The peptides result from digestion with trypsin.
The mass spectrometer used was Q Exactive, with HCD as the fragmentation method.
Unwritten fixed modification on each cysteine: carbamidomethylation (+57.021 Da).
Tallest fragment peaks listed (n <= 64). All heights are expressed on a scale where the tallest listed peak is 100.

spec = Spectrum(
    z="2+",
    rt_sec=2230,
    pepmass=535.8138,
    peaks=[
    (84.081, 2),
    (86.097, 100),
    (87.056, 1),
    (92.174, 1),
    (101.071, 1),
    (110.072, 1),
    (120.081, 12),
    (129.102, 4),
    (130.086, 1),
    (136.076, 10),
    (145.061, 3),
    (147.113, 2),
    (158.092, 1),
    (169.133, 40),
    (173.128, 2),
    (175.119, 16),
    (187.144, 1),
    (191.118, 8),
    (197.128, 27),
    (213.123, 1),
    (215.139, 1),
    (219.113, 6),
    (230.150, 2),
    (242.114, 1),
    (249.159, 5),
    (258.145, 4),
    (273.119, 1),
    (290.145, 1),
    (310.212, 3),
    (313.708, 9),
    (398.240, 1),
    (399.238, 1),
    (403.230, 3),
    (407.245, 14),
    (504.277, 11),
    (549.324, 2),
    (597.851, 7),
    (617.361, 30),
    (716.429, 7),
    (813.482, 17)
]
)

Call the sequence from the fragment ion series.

A neutral mass of 1069.613 Da follows from the precursor at m/z 535.8138 with charge 2+.

y series, C-terminal end first, starting from the mass of water plus a proton (19.018):
y1 175.119: +156.101 = R
y2 290.145: +115.026 = D
y3 403.230: +113.085 = L/I
y4 504.277: +101.047 = T
y5 617.361: +113.084 = L/I
y6 716.429: +99.068 = V
y7 813.482: +97.053 = P
Difference between MH+ and the last y ion: 257.14 = a gap that may be E + K, or R + T (this step gives no order)

The b series goes from the N-terminus, and its starting value is a proton (1.007):
b2 145.061: +144.054 = a gap that may be G + S (this step gives no order)
b3 258.145: +113.084 = L/I

Putting the steps together: [144.054 Da]LPVLTLDR. This is not a full sequence. Each L may be isoleucine.

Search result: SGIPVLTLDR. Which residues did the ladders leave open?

144.054 = SG (calculated 144.053)
Calculated mass 1069.613 Da; observed 1069.613 Da.

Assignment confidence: 0.99
Marked peaks:
86.097,imm. L/I
145.061,b2
158.092,y1-NH3
169.133,PV-CO internal
175.119,y1
187.144,LT-CO internal
197.128,PV internal
215.139,LT internal
230.150,a3
258.145,b3
273.119,y2-NH3
290.145,y2
310.212,IPV internal
398.240,y7-H2O 2+
403.230,y3
407.245,y7 2+
504.277,y4
617.361,y5
716.429,y6
813.482,y7